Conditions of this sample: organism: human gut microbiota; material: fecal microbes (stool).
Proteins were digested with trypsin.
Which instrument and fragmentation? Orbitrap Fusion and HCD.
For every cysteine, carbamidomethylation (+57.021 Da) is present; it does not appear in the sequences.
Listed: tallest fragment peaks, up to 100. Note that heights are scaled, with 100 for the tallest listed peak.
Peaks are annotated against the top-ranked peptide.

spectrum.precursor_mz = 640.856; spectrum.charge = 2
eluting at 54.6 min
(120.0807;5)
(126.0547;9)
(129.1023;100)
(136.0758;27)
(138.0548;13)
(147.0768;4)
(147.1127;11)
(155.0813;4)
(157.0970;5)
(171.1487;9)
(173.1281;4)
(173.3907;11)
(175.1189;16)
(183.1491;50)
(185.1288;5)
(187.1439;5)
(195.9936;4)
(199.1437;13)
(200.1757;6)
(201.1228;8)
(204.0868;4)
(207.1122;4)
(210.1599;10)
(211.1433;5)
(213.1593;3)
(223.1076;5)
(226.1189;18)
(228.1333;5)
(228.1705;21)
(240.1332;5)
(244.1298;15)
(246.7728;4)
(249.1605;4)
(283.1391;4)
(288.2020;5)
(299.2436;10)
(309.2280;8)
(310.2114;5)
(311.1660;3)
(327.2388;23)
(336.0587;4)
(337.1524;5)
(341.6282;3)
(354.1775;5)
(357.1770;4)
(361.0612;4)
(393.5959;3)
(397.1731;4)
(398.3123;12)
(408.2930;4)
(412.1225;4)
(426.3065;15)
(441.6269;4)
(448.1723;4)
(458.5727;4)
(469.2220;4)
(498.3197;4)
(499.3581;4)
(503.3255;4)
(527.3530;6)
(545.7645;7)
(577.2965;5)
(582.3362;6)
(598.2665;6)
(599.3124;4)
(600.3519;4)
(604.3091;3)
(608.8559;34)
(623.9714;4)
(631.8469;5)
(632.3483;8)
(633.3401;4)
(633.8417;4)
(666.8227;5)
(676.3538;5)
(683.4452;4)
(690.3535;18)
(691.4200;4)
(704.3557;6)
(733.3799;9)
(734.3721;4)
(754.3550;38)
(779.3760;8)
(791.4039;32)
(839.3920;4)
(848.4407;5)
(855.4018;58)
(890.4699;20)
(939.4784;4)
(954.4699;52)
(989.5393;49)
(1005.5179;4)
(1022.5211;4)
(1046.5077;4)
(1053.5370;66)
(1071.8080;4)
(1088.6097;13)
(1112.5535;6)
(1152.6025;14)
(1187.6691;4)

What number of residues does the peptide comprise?
Length: 11 residues.

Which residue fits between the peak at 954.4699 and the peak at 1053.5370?
The gap is 99.0671, which matches valine (V), residue mass 99.0684.

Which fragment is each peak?
y1 +R at 175.1189 | y3 +M[Oxidation]F at 469.2220 | y4 +E at 598.2665 | y6 +GV at 754.3550 | y7 +T at 855.4018 | y8 +V at 954.4699 | y9 +V at 1053.5370 | y10 +V at 1152.6025 | b2 +KV at 228.1705 | b3 +V at 327.2388 | b4 +V at 426.3065 | b5 +T at 527.3530 | b7 +GV at 683.4452 | y6-CH4SO at 690.3535 | y7-CH4SO at 791.4039 | y8-CH4SO at 890.4699 | y9-CH4SO at 989.5393 | y10-CH4SO at 1088.6097 | b2-H2O at 210.1599 | b2-NH3 at 211.1433 | b3-H2O at 309.2280 | b3-NH3 at 310.2114 | b4-H2O at 408.2930 | a2 at 200.1757 | a3 at 299.2436 | a4 at 398.3123 | a5 at 499.3581 | precursor-CH4SO++ at 608.8559 | precursor-H2O++ at 631.8469 | imm F at 120.0807 | precursor-H2O++ isotope at 632.3483

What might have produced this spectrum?
1. KVVVTGVEM[Oxidation]FR [0.99]

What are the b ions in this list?
b2, b3, b4, b5 and b7.

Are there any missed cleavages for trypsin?
Yes; the enzyme missed 1, after K1.

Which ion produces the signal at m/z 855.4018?
At m/z 855.4018 the ion is y7, which denotes the last 7 residues (TGVEMFR), charge 1+.